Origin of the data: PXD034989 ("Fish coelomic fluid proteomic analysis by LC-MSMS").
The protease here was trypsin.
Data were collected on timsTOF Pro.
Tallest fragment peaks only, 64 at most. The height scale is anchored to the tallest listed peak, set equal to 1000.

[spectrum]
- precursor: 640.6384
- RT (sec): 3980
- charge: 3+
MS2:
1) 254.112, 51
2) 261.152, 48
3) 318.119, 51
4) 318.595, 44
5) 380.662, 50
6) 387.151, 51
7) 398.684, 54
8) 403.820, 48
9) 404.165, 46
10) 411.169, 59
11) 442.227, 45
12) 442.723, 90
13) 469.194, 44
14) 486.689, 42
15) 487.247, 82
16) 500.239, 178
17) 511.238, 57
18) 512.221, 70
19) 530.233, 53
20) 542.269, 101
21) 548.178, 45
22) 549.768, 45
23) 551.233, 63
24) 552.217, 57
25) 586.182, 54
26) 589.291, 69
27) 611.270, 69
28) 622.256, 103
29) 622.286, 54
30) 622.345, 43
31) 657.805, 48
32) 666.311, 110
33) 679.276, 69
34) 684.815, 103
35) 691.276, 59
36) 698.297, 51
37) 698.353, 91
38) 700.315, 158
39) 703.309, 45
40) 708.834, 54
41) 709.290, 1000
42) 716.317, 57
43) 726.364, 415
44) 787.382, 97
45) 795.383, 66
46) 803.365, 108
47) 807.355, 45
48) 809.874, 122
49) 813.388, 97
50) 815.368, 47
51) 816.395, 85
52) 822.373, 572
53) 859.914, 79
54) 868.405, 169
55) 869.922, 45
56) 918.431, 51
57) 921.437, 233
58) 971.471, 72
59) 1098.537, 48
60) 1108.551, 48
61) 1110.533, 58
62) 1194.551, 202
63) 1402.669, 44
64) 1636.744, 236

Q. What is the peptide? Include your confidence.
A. SPVSFAHSWVLSAESC[Carbamidomethyl]R
P(correct): 99%

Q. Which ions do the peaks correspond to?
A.
- 551.233: y4
- 622.256: y5
- 709.290: y6
- 822.373: y7
- 921.437: y8
- 1194.551: y10
- 666.311: y11++
- 1402.669: y12
- 1636.744: y14
- 868.405: y15++
- 589.291: b6
- 726.364: b7
- 813.388: b8
- 500.239: b9++
- 1098.537: b10
- 549.768: b10++
- 318.119: y2-NH3
- 404.165: y3-H2O
- 691.276: y6-H2O
- 657.805: y11-NH3++
- 809.874: y14-H2O++
- 859.914: y15-NH3++
- 795.383: b8-H2O

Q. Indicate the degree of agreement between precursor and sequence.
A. The deviation from the calculated m/z of 640.6405 is -3.2 ppm.